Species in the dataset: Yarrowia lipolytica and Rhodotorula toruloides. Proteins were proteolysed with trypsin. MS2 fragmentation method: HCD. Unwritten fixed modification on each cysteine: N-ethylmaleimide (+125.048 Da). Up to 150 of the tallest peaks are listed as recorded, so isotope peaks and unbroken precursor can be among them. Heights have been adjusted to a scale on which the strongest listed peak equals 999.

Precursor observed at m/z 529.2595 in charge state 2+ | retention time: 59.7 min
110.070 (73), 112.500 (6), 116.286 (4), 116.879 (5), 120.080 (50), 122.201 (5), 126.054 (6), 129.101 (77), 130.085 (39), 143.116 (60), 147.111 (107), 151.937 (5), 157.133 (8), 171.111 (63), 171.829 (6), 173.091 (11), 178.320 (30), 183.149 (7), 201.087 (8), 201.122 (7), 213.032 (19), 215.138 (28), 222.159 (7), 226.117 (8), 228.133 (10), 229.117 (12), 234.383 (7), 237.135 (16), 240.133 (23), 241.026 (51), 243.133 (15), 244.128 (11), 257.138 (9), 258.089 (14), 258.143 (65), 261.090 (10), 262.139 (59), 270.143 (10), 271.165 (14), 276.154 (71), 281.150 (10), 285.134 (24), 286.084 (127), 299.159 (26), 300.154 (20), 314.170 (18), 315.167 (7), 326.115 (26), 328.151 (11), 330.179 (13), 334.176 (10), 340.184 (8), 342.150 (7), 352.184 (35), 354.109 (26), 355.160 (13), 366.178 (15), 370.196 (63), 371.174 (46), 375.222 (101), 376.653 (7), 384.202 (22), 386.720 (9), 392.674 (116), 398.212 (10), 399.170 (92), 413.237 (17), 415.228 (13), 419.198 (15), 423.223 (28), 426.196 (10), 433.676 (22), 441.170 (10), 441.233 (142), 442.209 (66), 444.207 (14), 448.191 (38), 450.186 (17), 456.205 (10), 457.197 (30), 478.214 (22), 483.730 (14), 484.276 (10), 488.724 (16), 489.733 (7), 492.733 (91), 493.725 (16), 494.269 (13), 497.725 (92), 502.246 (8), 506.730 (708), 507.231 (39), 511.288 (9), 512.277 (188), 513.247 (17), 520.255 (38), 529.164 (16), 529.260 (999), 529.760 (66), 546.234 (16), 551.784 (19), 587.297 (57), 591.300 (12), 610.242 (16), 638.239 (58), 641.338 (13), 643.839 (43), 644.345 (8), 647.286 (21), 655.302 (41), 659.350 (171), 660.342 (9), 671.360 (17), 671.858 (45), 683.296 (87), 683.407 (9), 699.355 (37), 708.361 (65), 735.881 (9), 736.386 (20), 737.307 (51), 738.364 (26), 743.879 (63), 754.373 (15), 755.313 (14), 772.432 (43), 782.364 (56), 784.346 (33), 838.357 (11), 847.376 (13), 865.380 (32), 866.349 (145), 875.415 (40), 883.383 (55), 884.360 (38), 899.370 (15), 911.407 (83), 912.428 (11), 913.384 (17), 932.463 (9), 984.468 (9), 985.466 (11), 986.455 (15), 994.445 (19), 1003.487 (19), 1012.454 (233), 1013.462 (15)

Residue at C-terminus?
Lysine, i.e. K.

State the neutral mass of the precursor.
Result 1056.504 Da; calc: (m/z − 1.00728) × 2.

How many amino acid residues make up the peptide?
The peptide is 8 residues long.

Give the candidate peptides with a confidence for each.
CGLFHVEK, 99%

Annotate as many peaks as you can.
y_1 147.111 | y_2 276.154 | y_3 375.222 | y_4 512.277 | y_5 659.350 | y_5(2+) 330.179 | y_6 772.432 | y_6(2+) 386.720 | y_7(2+) 415.228 | b_2 286.084 | b_3 399.170 | b_4 546.234 | b_5 683.296 | b_5(2+) 342.150 | b_6 782.364 | b_7 911.407 | b_7(2+) 456.205 | y_1-H2O 129.101 | y_1-NH3 130.085 | y_2-H2O 258.143 | y_4-H2O 494.269 | y_5-H2O 641.338 | a_2 258.089 | a_3 371.174 | a_5 655.302 | a_6 754.373 | precursor-H2O(2+) 520.255 | precursor(2+) 529.260 | HVE internal 366.178 | FHV internal 384.202 | FHVE internal 513.247 | imm H 110.070 | imm F 120.080 | precursor(2+) iso1 529.760
Probably co-isolated: VAELAVQHFITDDK/3 at m/z 529.28, with b_2 171.111 | y_2 262.139 | b_3 300.154 | b_4 413.237 | y_4 478.214 | b_5 484.276 | y_5 591.300 | y_6 738.364 | y_8 1003.487